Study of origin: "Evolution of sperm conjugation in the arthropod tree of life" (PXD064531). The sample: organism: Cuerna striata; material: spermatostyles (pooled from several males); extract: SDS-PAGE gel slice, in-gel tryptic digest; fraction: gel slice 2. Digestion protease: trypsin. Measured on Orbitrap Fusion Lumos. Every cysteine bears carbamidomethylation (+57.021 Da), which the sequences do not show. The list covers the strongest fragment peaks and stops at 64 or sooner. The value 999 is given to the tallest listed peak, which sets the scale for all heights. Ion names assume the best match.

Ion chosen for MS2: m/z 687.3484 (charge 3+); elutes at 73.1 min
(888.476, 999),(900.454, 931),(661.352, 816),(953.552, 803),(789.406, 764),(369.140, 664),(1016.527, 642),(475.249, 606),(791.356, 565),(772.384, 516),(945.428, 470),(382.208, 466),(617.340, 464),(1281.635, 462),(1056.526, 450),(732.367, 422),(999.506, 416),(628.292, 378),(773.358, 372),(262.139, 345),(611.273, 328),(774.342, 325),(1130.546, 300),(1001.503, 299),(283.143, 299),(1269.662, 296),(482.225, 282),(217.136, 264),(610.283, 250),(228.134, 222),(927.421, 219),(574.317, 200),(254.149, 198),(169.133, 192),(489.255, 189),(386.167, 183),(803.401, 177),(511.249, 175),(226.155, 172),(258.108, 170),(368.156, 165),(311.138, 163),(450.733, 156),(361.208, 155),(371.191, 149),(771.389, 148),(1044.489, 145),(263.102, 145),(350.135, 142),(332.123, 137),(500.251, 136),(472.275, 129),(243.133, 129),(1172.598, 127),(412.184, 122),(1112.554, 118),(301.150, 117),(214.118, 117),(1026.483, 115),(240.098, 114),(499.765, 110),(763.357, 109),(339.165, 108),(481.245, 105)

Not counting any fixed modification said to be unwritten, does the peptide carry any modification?
Nope.

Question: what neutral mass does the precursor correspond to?
2059.023 Da; that is (m/z − 1.00728) times 3.

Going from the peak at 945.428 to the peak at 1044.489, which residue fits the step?
The separation is 99.061, consistent with valine (V) at residue mass 99.068.

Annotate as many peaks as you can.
{"214.118": "int VN", "228.134": "int VQ", "240.098": "b2-H2O", "243.133": "int LE", "254.149": "int PGV", "258.108": "b2", "262.139": "y2", "301.150": "int SVN", "361.208": "y3", "368.156": "b3-H2O", "369.140": "b3-NH3", "371.191": "int EQL", "382.208": "int PGVQ", "386.167": "b3", "475.249": "y4", "482.225": "b4-NH3", "499.765": "y9-H2O^2", "574.317": "y5", "610.283": "b5-H2O", "628.292": "b5", "661.352": "y6", "763.357": "a6", "771.389": "y7-H2O", "772.384": "y7-NH3", "789.406": "y7", "791.356": "b6", "888.476": "y8", "927.421": "b8-H2O", "945.428": "b8", "999.506": "y9-NH3", "1016.527": "y9", "1026.483": "b9-H2O", "1044.489": "b9"}

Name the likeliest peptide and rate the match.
{"QEQLEYPGVQVQSVNVDK": "99%"}